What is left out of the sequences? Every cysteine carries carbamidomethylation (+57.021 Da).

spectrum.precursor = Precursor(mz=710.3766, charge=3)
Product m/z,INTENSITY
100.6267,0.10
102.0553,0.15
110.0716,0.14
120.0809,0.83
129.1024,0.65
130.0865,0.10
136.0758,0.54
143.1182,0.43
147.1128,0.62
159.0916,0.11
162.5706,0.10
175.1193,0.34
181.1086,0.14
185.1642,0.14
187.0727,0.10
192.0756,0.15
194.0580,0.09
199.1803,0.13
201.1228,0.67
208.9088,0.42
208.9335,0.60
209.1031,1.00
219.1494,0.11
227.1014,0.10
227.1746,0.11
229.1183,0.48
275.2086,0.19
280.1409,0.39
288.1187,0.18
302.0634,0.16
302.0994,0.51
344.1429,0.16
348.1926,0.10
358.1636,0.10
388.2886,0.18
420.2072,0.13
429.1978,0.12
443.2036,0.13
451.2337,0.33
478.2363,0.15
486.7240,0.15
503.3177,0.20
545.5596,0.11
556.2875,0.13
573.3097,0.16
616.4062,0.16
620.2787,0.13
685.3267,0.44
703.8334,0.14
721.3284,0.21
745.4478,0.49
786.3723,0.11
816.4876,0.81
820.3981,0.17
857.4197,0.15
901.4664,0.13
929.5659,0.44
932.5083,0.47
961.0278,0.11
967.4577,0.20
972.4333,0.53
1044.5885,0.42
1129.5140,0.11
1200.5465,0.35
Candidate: AHAYLETADLDLAELDIKK
Est. probability: 0.99
Modified residues: none
Share of listed intensity explained: 62%
Backbone bonds with an ion: 17 of 18
Neutral mass: 2128.108 Da
Assignments:
* 147.1128 = y1
* 275.2086 = y2
* 388.2886 = y3
* 503.3177 = y4
* 616.4062 = y5
* 745.4478 = y6
* 816.4876 = y7
* 929.5659 = y8
* 1044.5885 = y9
* 961.0278 = y17++
* 209.1031 = b2
* 280.1409 = b3
* 443.2036 = b4
* 556.2875 = b5
* 685.3267 = b6
* 786.3723 = b7
* 857.4197 = b8
* 972.4333 = b9
* 486.7240 = b9++
* 1200.5465 = b11
* 129.1024 = y1-H2O
* 130.0865 = y1-NH3
* 420.2072 = b8-H2O++
* 181.1086 = a2
* 187.0727 = internal AD
* 201.1228 = internal DL-CO
* 229.1183 = internal DL
* 288.1187 = internal TAD
* 344.1429 = internal DLD
* 348.1926 = internal AYL
* 358.1636 = internal ELD
* 429.1978 = internal DLAE
* 102.0553 = immonium E
* 110.0716 = immonium H
* 136.0758 = immonium Y

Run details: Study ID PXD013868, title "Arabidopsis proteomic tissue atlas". This one is from Arabidopsis thaliana. Sample conditions: strain: Columbia-0; genotype: wild type. Proteins were subjected to digestion with trypsin. Setup: Q Exactive HF, HCD.